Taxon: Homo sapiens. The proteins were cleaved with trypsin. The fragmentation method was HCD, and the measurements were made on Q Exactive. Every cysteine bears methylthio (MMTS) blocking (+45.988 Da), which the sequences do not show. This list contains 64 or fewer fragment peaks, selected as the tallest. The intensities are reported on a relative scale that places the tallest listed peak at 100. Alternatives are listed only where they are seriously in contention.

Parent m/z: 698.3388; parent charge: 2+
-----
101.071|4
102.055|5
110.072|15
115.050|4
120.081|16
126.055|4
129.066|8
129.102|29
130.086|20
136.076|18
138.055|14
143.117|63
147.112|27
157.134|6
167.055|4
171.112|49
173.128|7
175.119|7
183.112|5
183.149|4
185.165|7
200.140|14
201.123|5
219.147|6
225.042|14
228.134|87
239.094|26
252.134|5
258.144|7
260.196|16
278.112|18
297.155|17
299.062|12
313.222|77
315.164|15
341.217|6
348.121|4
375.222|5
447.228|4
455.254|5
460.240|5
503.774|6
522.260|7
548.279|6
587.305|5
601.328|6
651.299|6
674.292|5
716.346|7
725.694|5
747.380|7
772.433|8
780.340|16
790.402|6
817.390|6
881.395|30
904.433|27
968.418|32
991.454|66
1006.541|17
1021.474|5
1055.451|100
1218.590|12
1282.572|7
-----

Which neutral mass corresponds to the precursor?
A neutral mass of 1394.663 Da follows from (m/z − 1.00728) × 2.

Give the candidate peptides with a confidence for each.
- LGGISSTEEM(ox)DLK - 99%

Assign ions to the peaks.
  147.112 y1
  260.196 y2
  375.222 y3
  522.260 y4
  651.299 y5
  780.340 y6
  881.395 y7
  968.418 y8
  1055.451 y9
  1282.572 y12
  171.112 b2
  228.134 b3
  341.217 b4
  129.102 y1-H2O
  130.086 y1-NH3
  587.305 y5-CH4SO
  716.346 y6-CH4SO
  817.390 y7-CH4SO
  991.454 y9-CH4SO
  143.117 a2
  200.140 a3
  313.222 a4
  115.050 GG internal
  173.128 IS-CO internal
  183.112 IS-H2O internal
  201.123 IS internal
  258.144 GIS internal
  315.164 GGIS internal
  102.055 immonium E

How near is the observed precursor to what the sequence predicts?
By calculation the m/z is 698.3372, which means an error of +2.2 ppm.

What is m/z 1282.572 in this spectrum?
Peak at m/z 1282.572, assigned y12: the last 12 residues (GGISSTEEMDLK), charge 1+.

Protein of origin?
E3 ubiquitin-protein ligase BRE1B (RNF40, O75150), residues 38 to 50.